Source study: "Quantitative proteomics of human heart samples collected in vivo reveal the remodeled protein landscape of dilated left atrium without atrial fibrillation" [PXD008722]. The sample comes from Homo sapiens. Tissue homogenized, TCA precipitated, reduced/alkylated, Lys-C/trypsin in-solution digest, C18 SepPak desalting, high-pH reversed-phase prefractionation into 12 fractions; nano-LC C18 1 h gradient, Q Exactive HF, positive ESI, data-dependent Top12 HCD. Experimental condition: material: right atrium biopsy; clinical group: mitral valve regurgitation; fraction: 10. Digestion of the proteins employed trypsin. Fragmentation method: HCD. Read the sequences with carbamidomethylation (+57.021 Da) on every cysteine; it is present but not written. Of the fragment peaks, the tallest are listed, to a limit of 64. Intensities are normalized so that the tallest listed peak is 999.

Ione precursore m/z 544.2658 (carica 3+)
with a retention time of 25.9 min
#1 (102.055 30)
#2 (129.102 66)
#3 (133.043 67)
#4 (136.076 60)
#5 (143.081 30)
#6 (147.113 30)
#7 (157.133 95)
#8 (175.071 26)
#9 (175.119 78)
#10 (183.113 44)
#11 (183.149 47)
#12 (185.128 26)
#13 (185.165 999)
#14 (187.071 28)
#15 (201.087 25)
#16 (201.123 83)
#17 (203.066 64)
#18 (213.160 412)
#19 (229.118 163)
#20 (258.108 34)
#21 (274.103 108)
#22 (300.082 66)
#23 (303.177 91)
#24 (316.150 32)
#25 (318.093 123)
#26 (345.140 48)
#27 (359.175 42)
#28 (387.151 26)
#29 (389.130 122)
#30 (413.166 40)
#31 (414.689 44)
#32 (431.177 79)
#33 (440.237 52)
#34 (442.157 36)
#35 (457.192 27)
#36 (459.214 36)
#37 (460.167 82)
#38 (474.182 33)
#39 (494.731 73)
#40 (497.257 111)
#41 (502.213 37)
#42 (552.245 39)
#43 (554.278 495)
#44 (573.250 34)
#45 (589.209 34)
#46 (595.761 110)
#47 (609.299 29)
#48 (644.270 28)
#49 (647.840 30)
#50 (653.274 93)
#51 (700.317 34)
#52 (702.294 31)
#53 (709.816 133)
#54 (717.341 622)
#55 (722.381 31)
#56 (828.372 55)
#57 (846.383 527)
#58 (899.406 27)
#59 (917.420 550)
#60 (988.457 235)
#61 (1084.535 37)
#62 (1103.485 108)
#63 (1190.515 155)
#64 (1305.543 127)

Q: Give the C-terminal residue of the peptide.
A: Arginine, i.e. R.

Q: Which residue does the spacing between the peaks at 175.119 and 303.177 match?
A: Gap: 128.058 | Match: glutamine (Q) | Residue mass: 128.059

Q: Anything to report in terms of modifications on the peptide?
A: No reportable modification.

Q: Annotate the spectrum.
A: 175.119 [y1]; 303.177 [y2]; 440.237 [y3]; 497.257 [y4]; 554.278 [y5]; 717.341 [y6]; 359.175 [y6++]; 846.383 [y7]; 917.420 [y8]; 459.214 [y8++]; 988.457 [y9]; 494.731 [y9++]; 1103.485 [y10]; 552.245 [y10++]; 1190.515 [y11]; 595.761 [y11++]; 1305.543 [y12]; 653.274 [y12++]; 709.816 [y13++]; 213.160 [b2]; 700.317 [y6-NH3]; 828.372 [y7-H2O]; 414.689 [y7-H2O++]; 899.406 [y8-H2O]; 644.270 [y12-H2O++]; 185.165 [a2]; 143.081 [internal AA]; 175.071 [internal DS-CO]; 187.071 [internal DA]; 201.087 [internal AE]; 201.123 [internal LD-CO]; 203.066 [internal DS]; 229.118 [internal LD]; 258.108 [internal DAA]; 274.103 [internal SDA]; 300.082 [internal DSD-H2O]; 316.150 [internal LDS]; 318.093 [internal DSD]; 345.140 [internal SDAA]; 387.151 [internal DAAE]; 389.130 [internal DSDA]; 431.177 [internal LDSD]; 102.055 [immonium E]; 136.076 [immonium Y]

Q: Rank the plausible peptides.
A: IVLDSDAAEYGGHQR - almost certain

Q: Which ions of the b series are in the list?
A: b2.